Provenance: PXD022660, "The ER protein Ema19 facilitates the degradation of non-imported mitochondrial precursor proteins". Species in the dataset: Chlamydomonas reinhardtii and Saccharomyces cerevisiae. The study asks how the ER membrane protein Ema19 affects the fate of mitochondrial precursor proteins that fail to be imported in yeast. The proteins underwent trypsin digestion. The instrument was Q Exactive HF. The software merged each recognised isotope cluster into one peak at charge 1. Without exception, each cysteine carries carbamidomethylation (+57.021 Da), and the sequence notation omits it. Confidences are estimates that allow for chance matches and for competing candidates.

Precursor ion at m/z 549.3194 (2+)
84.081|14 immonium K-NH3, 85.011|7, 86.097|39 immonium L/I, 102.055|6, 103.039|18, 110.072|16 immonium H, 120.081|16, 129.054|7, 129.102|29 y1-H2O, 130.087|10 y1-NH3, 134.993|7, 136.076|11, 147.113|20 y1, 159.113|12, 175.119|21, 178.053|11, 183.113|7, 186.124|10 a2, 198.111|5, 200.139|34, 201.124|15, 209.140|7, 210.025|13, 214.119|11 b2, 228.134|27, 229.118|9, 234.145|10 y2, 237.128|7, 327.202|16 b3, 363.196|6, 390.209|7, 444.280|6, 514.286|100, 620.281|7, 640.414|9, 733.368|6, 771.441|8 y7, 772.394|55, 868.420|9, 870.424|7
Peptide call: [Carbamyl]-VALTVLSHSK (confidence 75%)
Precursor neutral mass: 1096.624 Da